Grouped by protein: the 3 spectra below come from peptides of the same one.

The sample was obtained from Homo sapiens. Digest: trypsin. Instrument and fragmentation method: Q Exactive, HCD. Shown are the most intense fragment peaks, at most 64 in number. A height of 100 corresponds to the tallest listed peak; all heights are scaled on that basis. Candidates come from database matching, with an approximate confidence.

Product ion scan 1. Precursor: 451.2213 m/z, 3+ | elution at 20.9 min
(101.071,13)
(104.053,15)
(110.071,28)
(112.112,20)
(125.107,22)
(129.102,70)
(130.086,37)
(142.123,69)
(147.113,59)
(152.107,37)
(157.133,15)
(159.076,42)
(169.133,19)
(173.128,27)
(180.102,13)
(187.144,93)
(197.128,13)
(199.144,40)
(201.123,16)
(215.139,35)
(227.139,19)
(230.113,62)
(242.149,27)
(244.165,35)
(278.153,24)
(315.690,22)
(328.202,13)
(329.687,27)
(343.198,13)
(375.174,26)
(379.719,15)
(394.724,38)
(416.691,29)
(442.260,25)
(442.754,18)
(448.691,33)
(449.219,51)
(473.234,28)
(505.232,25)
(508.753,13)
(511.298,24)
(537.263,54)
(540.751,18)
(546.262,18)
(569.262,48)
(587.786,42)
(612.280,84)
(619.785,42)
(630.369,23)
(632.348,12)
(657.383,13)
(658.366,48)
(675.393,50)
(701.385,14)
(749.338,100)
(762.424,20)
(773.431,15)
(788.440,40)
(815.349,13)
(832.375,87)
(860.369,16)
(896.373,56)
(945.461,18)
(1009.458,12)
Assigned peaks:
mz,ion
104.053,M immonium
110.071,H immonium
129.102,y1-H2O
130.086,y1-NH3
147.113,y1
159.076,internal-TG
187.144,a2
197.128,b2-H2O
215.139,b2
230.113,internal-TGA
242.149,internal-GAI
244.165,a3
278.153,y2
343.198,b4
375.174,y6^2+
416.691,y7-CH4SO^2+
448.691,y7^2+
449.219,y4
473.234,y8-CH4SO^2+
505.232,y8^2+
508.753,y9-CH4SO^2+
537.263,y10-CH4SO^2+
540.751,y9^2+
569.262,y10^2+
587.786,y11-CH4SO^2+
612.280,y5
619.785,y11^2+
749.338,y6
832.375,y7-CH4SO
896.373,y7
945.461,y8-CH4SO
1009.458,y8
Top hit: LTGAIM[Oxidation]HYGNMK
P(correct): 99%

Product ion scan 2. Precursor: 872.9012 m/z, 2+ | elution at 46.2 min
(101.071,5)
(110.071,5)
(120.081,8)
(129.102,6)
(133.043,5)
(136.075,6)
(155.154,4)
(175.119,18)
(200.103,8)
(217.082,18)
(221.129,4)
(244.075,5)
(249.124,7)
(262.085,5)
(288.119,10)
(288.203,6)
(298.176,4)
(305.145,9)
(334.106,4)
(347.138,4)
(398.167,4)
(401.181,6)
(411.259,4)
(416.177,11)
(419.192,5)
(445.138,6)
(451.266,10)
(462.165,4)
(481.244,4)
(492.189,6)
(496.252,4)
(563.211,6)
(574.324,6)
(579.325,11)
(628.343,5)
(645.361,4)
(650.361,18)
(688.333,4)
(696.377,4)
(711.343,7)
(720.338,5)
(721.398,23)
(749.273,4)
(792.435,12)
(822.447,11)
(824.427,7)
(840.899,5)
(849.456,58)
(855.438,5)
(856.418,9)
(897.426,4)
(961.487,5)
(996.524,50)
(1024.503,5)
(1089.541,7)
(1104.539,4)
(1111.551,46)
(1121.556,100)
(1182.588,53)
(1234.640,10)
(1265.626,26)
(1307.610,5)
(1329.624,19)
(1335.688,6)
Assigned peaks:
mz,ion
101.071,Q immonium
120.081,F immonium
136.075,Y immonium
175.119,y1
200.103,internal-AQ
217.082,b2
288.119,b3
288.203,y2
334.106,internal-M[Oxidation]AD
347.138,internal-AQM[Oxidation]
398.167,b4-H2O
416.177,b4
451.266,y3
462.165,internal-DAQM[Oxidation]
563.211,b5
579.325,y4
650.361,y5
720.338,y13-H2O^2+
721.398,y6
749.273,b7
792.435,y7
840.899,precursor-CH4SO^2+
849.456,y8
996.524,y9
1111.551,y10
1182.588,y11
1265.626,y12-CH4SO
1329.624,y12
Top hit: TDAQM[Oxidation]ADFGAAAQYLR
P(correct): 99%

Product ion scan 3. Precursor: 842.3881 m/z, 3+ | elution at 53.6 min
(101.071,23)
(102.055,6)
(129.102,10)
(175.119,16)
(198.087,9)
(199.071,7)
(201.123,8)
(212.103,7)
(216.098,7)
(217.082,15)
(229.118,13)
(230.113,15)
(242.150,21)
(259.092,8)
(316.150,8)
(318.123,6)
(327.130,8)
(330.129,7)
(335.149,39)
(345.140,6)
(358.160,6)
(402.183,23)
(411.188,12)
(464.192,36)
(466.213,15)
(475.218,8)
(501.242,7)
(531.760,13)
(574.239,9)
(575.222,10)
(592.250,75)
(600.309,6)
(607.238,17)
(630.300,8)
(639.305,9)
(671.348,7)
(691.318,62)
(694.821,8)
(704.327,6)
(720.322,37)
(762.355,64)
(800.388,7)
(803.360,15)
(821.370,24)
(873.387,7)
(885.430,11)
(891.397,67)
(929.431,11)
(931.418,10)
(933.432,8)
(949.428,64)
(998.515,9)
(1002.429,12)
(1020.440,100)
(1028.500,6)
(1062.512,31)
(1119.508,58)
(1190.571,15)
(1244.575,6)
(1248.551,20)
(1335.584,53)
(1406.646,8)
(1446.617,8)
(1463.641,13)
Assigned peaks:
mz,ion
101.071,Q immonium
102.055,E immonium
175.119,y1
198.087,internal-QS-H2O
199.071,internal-ES-H2O
201.123,internal-DL-CO
212.103,internal-TQ-H2O
216.098,internal-QS
217.082,internal-ES
229.118,internal-DL
230.113,internal-TQ
242.150,internal-QL
259.092,internal-EE
316.150,internal-SDL
318.123,y2-NH3
327.130,internal-QSE-H2O
330.129,internal-EEA
335.149,y2
345.140,internal-QSE
358.160,internal-EVE
402.183,b7-H2O^2+
411.188,b7^2+
464.192,y3
466.213,b8-H2O^2+
475.218,b8^2+
531.760,b9^2+
574.239,y4-H2O
575.222,y4-NH3
592.250,y4
607.238,b5
630.300,b11-H2O^2+
639.305,b11^2+
691.318,y5
694.821,b12-H2O^2+
720.322,b6
762.355,y6
803.360,b7-H2O
821.370,b7
873.387,y7-H2O
885.430,b8-CH4SO
891.397,y7
931.418,b8-H2O
949.428,b8
998.515,b9-CH4SO
1002.429,y8-H2O
1020.440,y8
1062.512,b9
1119.508,y9
1190.571,b10
1248.551,y10
1335.584,y11
1406.646,b12
1446.617,y12-NH3
1463.641,y12
Top hit: KM[Oxidation]ESDLTQLQSEVEEAVQEC[Carbamidomethyl]R
P(correct): 99%

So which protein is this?
Myosin-6 (MYH6, P13533).